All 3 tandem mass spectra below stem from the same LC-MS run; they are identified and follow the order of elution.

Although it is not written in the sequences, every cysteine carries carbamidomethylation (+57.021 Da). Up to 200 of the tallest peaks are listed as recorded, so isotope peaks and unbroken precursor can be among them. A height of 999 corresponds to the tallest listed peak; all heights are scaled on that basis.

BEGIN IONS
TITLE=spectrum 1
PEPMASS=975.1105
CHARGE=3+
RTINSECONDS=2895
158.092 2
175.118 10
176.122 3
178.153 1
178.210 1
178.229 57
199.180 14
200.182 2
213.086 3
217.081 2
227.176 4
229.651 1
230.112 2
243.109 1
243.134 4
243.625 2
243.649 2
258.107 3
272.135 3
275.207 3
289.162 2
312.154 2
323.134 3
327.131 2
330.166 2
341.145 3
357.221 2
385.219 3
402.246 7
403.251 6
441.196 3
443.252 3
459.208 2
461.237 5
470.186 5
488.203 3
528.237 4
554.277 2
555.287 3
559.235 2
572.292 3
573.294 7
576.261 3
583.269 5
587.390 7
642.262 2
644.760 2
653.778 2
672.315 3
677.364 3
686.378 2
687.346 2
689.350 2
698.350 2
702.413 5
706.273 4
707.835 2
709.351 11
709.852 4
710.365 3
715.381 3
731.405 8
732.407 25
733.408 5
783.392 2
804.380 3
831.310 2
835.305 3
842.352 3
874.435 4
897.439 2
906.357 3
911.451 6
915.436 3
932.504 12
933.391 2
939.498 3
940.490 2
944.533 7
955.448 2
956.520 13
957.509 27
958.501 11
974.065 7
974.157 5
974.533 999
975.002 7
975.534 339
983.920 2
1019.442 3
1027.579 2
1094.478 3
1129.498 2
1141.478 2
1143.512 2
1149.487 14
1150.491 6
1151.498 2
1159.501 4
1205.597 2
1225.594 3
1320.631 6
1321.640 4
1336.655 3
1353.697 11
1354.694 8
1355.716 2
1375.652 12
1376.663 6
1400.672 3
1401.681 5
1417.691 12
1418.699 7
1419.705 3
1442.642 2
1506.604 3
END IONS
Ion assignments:
mz,ion
275.207,y2 +KK
587.390,y5 +AQI
702.413,y6 +D
944.533,y8 +EI
1205.597,y10 +NM[Oxidation]
1320.631,y11 +D
1417.691,y12 +P
709.351,y12++
488.203,b4
672.315,b6 +LA
915.436,b8 +KD
1159.501,b10 +ED
653.778,b11++ +M[Oxidation]
1506.604,b13 +AE
1353.697,y12-CH4SO
1400.672,y12-NH3
213.086,b2-H2O
341.145,b3-H2O
470.186,b4-H2O
583.269,b5-H2O
783.392,b7-NH3
897.439,b8-H2O
1141.478,b10-H2O
644.760,b11-H2O++
709.852,y12++ M+1
1321.640,y11 M+1
1354.694,y12-CH4SO M+1
1401.681,y12-NH3 M+1
1418.699,y12 M+1
1419.705,y12 M+2
Sequences that fit:
#1 ETQELAKDEDM[Oxidation]AEPDNM[Oxidation]EIDAQIKK (prob. 0.99)
Molecular formula: C119H195N31O50S2 | Calculated mass: 2922.3110 Da | Error: -0.5 ppm | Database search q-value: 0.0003

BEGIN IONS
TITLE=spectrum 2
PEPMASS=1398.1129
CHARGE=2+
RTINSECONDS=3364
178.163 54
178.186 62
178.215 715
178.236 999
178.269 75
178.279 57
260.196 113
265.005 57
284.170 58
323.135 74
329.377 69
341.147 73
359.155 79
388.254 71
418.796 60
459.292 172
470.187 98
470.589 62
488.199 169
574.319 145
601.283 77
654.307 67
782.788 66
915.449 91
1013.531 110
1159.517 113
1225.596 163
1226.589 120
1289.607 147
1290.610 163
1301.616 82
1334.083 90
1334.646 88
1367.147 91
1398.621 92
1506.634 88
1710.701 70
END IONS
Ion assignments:
mz,ion
260.196,y2 +IK
388.254,y3 +Q
459.292,y4 +A
574.319,y5 +D
1289.607,y11
359.155,b3 +ETQ
488.199,b4 +E
601.283,b5 +L
915.449,b8 +AKD
1159.517,b10 +ED
1506.634,b13 +M[Oxidation]AE
1013.531,y9-CH4SO
341.147,b3-H2O
470.187,b4-H2O
654.307,b6-H2O
1290.610,y11 M+1
Sequences that fit:
#1 ETQELAKDEDM[Oxidation]AEPDNM[Oxidation]EIDAQIK (prob. 0.90)
Molecular formula: C113H183N29O49S2 | Calculated mass: 2794.2161 Da | Error: -1.7 ppm | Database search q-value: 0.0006

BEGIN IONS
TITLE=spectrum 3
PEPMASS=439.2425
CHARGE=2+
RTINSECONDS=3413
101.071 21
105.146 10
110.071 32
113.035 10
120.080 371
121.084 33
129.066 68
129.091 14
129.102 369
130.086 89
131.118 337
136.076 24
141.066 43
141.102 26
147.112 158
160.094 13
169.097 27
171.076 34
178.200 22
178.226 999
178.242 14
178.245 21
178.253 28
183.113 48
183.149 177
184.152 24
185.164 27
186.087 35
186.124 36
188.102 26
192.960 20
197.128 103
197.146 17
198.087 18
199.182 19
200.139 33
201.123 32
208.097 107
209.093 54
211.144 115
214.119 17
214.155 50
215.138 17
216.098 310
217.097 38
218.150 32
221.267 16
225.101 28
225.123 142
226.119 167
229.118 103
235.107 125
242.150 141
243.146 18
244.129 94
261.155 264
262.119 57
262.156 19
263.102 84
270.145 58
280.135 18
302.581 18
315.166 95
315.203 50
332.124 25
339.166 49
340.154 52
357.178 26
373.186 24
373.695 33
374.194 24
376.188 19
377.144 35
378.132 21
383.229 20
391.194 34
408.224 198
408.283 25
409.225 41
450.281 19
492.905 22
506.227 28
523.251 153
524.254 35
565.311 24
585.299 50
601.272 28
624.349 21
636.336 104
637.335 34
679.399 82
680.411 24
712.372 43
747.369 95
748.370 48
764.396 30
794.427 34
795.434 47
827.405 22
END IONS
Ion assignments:
mz,ion
147.112,y1 +K
261.155,y2 +N
408.224,y3 +F
523.251,y4 +D
636.336,y5 +L
764.396,y6 +Q
242.150,b2 +LQ
129.102,y1-H2O
130.086,y1-NH3
243.146,y2-H2O
244.129,y2-NH3
391.194,y3-NH3
506.227,y4-NH3
747.369,y6-NH3
373.695,y6-H2O++
225.123,b2-NH3
214.155,a2
357.178,internal QLD
376.188,internal LDF
377.144,internal DFN
101.071,imm Q
120.080,imm F
121.084,imm F M+1
262.156,y2 M+1
374.194,y6-H2O++ M+1
409.225,y3 M+1
524.254,y4 M+1
637.335,y5 M+1
748.370,y6-NH3 M+1
Sequences that fit:
#1 LQLDFNK (prob. 0.99)
Molecular formula: C40H64N10O12 | Calculated mass: 876.4705 Da | Error: -0.1 ppm | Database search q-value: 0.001

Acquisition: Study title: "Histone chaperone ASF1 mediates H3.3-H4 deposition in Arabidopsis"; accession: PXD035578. organism=Arabidopsis thaliana. Conditions of this sample: strain: Col-0; method: IP-MS, 140 min gradient, Orbitrap. The digest was prepared with trypsin. Fragmented using HCD.